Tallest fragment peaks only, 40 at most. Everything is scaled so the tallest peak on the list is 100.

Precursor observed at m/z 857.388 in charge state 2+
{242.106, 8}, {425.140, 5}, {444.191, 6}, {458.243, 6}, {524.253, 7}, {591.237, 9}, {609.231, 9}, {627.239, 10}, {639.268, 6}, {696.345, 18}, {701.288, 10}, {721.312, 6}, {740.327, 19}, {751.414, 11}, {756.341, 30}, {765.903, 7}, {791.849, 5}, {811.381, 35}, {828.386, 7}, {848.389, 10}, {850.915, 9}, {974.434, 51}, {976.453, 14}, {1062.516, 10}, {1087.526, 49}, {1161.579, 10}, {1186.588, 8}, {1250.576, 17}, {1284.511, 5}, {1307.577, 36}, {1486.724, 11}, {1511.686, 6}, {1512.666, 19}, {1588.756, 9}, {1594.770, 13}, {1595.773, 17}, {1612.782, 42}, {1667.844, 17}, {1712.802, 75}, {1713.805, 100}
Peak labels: b6-18 (609.231), b6 (627.239), y6 (696.345), b7 (740.327), y13^2 (756.341), y7 (811.381), parent-18^2 (848.389), y8 (974.434), y9 (1087.526), y10 (1250.576), y11 (1307.577), y13 (1511.686)
Assignment: TTGFGM[Dioxidation]IYDSLDYAK - 90%
PTMs: dioxidation on M6; Molecular formula: C76H112N16O27S; Calculated monoisotopic mass: 1712.7604 Da; Cleavages seen: 7 of 14; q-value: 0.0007; From protein: Small ribosomal subunit protein eS24 (RPS24, P62847); Residues: 69-83

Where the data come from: Source species: Homo sapiens. The sample: material: esophageal biopsy. Digestion was done with trypsin. What were the spectra measured on? timsTOF Pro 2.